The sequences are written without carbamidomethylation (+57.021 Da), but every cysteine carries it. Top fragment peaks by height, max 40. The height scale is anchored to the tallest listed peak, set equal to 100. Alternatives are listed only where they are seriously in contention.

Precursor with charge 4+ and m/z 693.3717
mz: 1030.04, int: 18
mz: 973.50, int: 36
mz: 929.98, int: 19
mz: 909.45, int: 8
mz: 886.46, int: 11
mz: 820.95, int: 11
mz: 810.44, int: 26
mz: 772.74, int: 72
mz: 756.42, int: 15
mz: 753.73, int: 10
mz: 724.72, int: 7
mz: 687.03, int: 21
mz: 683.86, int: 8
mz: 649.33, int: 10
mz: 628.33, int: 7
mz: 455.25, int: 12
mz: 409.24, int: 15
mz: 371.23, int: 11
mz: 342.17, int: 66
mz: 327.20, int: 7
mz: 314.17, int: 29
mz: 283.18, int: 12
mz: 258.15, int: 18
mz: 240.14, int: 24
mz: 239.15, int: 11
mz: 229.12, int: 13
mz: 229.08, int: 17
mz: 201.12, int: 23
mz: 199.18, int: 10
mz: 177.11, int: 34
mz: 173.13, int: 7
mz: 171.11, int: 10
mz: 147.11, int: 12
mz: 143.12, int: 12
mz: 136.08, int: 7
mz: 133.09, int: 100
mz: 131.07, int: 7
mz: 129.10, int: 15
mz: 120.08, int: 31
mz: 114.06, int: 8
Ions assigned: 114.06: b1, 129.10: y1-H2O, 143.12: internal LG-CO, 147.11: y1, 171.11: internal LG, 173.13: internal SI-CO, 201.12: internal SI, 229.08: b2, 229.12: internal DL, 240.14: internal EK-H2O, 258.15: internal EK, 314.17: a3, 342.17: b3, 371.23: internal LLGS, 409.24: y6^2+, 455.25: b4, 649.33: y17^3+, 683.86: y12-NH3^2+, 687.03: y18^3+, 724.72: y19^3+, 753.73: y20^3+, 756.42: y13^2+, 772.74: y21^3+, 810.44: y22^3+, 820.95: y14^2+, 886.46: y15^2+, 929.98: y16^2+, 973.50: y17^2+, 1030.04: y18^2+
ID: (+42.01)-ADLLGSILSSMEKPPSLGDQETRRK
Confidence: high
Precursor mass error: +8.9 ppm | Cleavages seen: 14 of 24 | Organism: Homo sapiens | Precursor neutral mass: 2769.458 Da | Residues the ladder does not order: K13-D19, Q20-R24

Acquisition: The biological material was derived from Homo sapiens. Experimental condition: method: Q Exactive, LC-MS/MS. Enzymatic digestion was performed using trypsin. The fragmentation method was HCD.